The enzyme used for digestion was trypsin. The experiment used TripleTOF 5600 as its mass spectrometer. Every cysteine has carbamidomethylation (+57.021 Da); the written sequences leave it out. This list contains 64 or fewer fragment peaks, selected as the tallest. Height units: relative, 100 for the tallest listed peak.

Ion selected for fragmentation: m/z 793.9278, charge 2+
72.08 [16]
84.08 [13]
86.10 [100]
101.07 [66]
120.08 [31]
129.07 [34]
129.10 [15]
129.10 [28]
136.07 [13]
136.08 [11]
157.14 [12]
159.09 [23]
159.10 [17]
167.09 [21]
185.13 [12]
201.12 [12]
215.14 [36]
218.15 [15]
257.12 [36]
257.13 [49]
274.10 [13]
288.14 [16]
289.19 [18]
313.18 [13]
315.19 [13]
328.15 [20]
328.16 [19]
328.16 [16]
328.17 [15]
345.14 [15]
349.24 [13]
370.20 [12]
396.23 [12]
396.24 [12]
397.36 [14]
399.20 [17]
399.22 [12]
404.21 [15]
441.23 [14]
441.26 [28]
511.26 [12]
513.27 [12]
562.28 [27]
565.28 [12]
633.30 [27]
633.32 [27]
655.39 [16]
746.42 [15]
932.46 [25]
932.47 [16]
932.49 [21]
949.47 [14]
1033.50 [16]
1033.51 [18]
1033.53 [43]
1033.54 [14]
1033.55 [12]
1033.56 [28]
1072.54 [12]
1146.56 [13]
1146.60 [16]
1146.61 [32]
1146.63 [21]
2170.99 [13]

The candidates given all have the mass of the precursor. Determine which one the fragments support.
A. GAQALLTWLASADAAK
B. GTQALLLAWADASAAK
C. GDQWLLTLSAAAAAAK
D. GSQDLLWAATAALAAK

Answer: A

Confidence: high, 99%
Peak assignments:
86.10: imm. L/I
101.07: a2
257.13: b3
1033.53: y10
129.07: b2
1146.61: y11
633.32: y7
562.28: y6
932.49: y9
289.19: y3
655.39: b7
328.16: b4
218.15: y2
404.21: y4
345.14: int. ASAD
84.08: imm. K-17
201.12: y2-17